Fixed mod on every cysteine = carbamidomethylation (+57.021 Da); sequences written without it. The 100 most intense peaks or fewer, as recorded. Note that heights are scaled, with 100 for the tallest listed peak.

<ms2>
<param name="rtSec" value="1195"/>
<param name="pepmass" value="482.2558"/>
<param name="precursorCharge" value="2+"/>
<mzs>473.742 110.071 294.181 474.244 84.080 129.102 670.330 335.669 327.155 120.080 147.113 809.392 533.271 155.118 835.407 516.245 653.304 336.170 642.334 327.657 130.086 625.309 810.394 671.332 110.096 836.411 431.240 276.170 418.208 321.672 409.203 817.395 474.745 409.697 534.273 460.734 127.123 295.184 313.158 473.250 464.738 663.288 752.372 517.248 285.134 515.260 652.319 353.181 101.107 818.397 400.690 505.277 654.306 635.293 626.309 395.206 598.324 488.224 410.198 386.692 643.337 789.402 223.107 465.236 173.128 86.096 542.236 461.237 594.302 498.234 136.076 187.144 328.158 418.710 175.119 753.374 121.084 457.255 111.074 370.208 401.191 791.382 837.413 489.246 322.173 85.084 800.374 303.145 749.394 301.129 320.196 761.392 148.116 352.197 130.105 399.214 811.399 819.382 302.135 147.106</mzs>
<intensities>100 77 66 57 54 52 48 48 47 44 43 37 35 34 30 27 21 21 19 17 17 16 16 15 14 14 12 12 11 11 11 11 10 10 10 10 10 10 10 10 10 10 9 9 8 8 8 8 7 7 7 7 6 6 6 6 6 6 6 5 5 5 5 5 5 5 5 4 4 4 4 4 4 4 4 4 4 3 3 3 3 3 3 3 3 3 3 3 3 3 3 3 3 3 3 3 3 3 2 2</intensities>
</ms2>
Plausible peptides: {"[+26.0157]-KGGTYHFK": "very likely, 90%"}
Explained intensity: 81%
Observed mass: 962.497 Da
Ions assigned: y1 at 147.113 | y2 at 294.181 | y3 at 431.240 | y4 at 594.302 | y6 at 752.372 | y7 at 809.392 | b1 at 155.118 | b4 at 370.208 | b5 at 533.271 | b6 at 670.330 | b6(2+) at 335.669 | b7 at 817.395 | b7(2+) at 409.203 | y1-18 at 129.102 | y1-17 at 130.086 | y2-18 at 276.170 | y7-18 at 791.382 | b4-18 at 352.197 | b4-17 at 353.181 | b5-18 at 515.260 | b5-17 at 516.245 | b6-18 at 652.319 | b6-17 at 653.304 | b6-17(2+) at 327.155 | b7-17 at 800.374 | b7-17(2+) at 400.690 | a1 at 127.123 | a5 at 505.277 | a6 at 642.334 | a7 at 789.402 | prec-18(2+) at 473.250 | prec-17(2+) at 473.742 | int. HF at 285.134 | int. YH at 301.129 | imm(K-17) at 84.080 | imm(K) at 101.107 | imm(H) at 110.071 | imm(F) at 120.080 | imm(Y) at 136.076 | imm(K-17) M+1 at 85.084 | imm(H) M+1 at 111.074 | imm(F) M+1 at 121.084 | y1-18 M+1 at 130.105 | y1 M+1 at 148.116 | y2 M+1 at 295.184 | b6-17(2+) M+1 at 327.657 | b6-17(2+) M+2 at 328.158 | b6(2+) M+1 at 336.170 | b7-17(2+) M+1 at 401.191 | prec-17(2+) M+1 at 474.244 | prec-17(2+) M+2 at 474.745 | b5-17 M+1 at 517.248 | b5 M+1 at 534.273 | a6 M+1 at 643.337 | b6-17 M+1 at 654.306 | b6 M+1 at 671.332 | y6 M+1 at 753.374 | y7 M+1 at 810.394 | y7 M+2 at 811.399 | b7 M+1 at 818.397

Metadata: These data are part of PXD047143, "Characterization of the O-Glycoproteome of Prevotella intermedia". This sample is of Prevotella intermedia ATCC 25611 = DSM 20706 origin. Sample details: strain: ATCC 25611. Proteolysis was carried out with trypsin. Instrument for these spectra: Orbitrap Fusion Lumos.